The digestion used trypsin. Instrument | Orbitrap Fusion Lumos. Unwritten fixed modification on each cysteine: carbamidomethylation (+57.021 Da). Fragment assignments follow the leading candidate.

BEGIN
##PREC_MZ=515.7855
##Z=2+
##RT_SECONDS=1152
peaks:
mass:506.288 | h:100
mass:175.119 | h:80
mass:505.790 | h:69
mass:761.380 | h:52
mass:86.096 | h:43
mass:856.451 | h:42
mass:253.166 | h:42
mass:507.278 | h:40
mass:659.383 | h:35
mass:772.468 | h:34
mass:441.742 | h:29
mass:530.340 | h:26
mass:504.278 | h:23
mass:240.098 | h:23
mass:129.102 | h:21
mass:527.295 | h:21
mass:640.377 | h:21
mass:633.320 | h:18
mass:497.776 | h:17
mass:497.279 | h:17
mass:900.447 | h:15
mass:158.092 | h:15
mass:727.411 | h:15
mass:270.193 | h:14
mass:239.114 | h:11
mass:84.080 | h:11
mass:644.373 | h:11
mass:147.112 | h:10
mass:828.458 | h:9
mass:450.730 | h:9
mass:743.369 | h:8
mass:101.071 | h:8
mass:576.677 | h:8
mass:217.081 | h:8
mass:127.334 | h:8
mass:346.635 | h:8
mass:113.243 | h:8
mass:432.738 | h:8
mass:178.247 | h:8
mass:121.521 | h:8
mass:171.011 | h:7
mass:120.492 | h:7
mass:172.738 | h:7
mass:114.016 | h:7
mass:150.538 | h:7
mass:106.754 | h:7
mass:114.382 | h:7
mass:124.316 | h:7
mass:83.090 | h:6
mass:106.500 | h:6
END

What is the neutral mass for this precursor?
1029.556 Da, found by subtracting 1.00728 from the m/z and multiplying the difference by 2.

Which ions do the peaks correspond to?
175.12 -> y1, 504.28 -> y4, 633.32 -> y5, 761.38 -> y6, 270.19 -> b2, 527.30 -> b4, 640.38 -> b5, 727.41 -> b6, 856.45 -> b7, 158.09 -> y1-NH3, 743.37 -> y6-H2O, 900.45 -> y7-NH3, 450.73 -> y7-NH3++, 253.17 -> b2-NH3, 828.46 -> a7, 507.28 -> p-NH3++, 217.08 -> internal SE, 86.10 -> imm L/I, 101.07 -> imm Q

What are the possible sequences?
LRQELSER
Estimated confidence: 99%

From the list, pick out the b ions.
b2, b4, b5, b6 and b7.

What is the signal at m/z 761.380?
The peak at m/z 761.380 comes from y6, that is, the last 6 residues (QELSER), charge 1+.